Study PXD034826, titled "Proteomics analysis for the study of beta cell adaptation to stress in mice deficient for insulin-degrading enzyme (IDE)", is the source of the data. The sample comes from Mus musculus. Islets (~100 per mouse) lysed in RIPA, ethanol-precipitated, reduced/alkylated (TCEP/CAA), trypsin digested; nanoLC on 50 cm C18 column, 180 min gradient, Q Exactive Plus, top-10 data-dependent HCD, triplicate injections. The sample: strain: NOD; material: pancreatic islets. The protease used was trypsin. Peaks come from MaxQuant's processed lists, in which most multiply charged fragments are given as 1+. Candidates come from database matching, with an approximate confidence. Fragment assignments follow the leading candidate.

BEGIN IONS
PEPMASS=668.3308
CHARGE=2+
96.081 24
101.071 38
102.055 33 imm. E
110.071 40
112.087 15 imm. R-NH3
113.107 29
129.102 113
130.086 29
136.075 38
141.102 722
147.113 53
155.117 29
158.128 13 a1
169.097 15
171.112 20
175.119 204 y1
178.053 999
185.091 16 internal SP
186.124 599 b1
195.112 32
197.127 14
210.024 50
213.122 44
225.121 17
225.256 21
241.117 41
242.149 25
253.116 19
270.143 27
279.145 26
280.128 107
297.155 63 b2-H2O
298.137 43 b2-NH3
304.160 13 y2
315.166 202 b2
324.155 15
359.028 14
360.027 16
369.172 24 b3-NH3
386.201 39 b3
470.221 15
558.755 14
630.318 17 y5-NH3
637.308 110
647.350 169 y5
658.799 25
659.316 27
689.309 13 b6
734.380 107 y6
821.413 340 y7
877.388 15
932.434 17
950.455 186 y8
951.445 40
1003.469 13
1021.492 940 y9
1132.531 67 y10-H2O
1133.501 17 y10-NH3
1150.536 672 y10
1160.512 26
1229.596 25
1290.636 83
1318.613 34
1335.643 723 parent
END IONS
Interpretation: [Carbamidomethyl]-KEAESSPFVER
P(correct): 0.45
Runners-up: K[Carbamidomethyl]EAESSPFVER (0.40)
Positional isomers that this scan does not fully resolve.
Neutral mass: 1334.647 Da